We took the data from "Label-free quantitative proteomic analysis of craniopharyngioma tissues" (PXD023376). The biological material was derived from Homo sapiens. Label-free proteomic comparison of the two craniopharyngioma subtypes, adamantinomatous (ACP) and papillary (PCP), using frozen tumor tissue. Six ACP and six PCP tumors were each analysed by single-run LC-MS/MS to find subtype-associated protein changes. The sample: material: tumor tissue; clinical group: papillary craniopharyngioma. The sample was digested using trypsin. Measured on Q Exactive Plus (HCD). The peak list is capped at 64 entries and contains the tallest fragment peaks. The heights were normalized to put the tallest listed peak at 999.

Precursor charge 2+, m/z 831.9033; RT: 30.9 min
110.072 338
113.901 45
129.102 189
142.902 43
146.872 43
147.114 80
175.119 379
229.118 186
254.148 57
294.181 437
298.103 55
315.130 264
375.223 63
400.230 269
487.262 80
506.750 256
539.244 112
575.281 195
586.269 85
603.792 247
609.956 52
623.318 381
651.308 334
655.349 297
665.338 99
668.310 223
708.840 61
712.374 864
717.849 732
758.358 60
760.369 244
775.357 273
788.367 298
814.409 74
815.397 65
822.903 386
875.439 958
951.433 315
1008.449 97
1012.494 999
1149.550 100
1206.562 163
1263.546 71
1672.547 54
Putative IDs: {"IDVEGHHYGPASPQR": 0.99}
Modified residues: none
Calculated monoisotopic mass: 1661.7910 Da
Precursor error: +0.6 ppm
Matched intensity: 82%
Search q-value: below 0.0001
Source protein: Glycerophosphocholine cholinephosphodiesterase ENPP6 (ENPP6, Q6UWR7)
Protein positions: 192-206
Species: Homo sapiens
Neutral mass: 1661.792 Da
Order not fixed by the main ion series: P10-A11, P13-Q14
Labelled peaks: imm. H = 110.07 | y1 = 175.12 | b2 = 229.12 | y3 = 400.23 | y4 = 487.26 | y9++ = 506.75 | y10++ = 575.28 | y11++ = 603.79 | a6 = 623.32 | b6 = 651.31 | y6 = 655.35 | y12++ = 668.31 | y13-H2O++ = 708.84 | y7 = 712.37 | y13++ = 717.85 | a7 = 760.37 | y14++ = 775.36 | b7 = 788.37 | parent-H2O++ = 822.90 | y8 = 875.44 | b8 = 951.43 | b9 = 1008.45 | y9 = 1012.49 | y10 = 1149.55 | y11 = 1206.56